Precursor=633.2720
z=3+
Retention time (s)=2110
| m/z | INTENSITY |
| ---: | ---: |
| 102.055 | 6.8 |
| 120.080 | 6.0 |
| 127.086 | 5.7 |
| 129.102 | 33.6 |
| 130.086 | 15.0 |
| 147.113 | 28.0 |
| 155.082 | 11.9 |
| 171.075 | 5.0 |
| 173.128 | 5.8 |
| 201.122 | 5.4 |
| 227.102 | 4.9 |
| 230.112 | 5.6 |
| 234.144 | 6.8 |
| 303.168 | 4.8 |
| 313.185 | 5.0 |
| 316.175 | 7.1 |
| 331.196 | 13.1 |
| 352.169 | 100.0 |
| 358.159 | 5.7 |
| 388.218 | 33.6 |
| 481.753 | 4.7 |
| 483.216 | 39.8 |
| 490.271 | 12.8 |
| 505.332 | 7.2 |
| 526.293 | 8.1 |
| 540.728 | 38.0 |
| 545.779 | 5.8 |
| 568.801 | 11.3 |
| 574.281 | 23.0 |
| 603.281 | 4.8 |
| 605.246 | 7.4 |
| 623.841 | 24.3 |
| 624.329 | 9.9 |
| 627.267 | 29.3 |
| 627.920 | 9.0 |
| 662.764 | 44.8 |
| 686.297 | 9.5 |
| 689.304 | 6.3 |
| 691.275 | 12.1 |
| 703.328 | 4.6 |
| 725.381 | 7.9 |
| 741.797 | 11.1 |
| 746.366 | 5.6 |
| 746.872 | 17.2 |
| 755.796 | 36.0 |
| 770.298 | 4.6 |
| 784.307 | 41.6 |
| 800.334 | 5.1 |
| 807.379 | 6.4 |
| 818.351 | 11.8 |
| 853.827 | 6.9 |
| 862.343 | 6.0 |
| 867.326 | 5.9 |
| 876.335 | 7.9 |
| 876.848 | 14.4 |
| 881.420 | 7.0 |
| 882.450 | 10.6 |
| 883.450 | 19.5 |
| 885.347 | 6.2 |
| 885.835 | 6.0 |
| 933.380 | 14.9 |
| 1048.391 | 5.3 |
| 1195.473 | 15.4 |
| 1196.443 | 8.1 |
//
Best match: RRSGMDFDDEDGEGPSK (0.99)
Chemical formula: C75H116N24O32S
Calculated monoisotopic mass: 1896.7908 Da
Explained intensity: 68%
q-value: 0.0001
From protein: Aryl hydrocarbon receptor nuclear translocator 2 (ARNT2, Q9HBZ2)
Measured neutral mass: 1896.794 Da
Peak assignments:
ion	m/z
y1	147.113
y2	234.144
y3	331.196
y4	388.218
y6	574.281
y7	689.304
y8	818.351
y9	933.380
y11	1195.473
b6	703.328
b6 2+	352.169
b8 2+	483.216
b9 2+	540.728
b10 2+	605.246
b11 2+	662.764
b12 2+	691.275
b13 2+	755.796
b14 2+	784.307
y1-H2O	129.102
y1-NH3	130.086
y3-H2O	313.185
y8-H2O	800.334
y16-H2O 2+	862.343
b6-NH3	686.297
precursor-H2O 3+	627.267
int. GP-CO	127.086
int. GP	155.082
Imm-E	102.055
Imm-F	120.080

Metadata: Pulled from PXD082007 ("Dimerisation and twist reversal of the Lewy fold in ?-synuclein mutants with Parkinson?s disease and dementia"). This sample is of Homo sapiens origin. Sarkosyl-insoluble pellets dissolved in hexafluoroisopropanol, dried, reduced/alkylated in urea, digested with Lys-C then trypsin, desalted on C18/Poros R3 stage tips; label-free LC-MS/MS on Q Exactive Plus Orbitrap. Conditions of this sample: material: brain; extract: sarkosyl-insoluble fraction; method: label-free LC-MS/MS, Q Exactive Plus. The protein sample was treated with trypsin for digestion. The fragments were produced by HCD.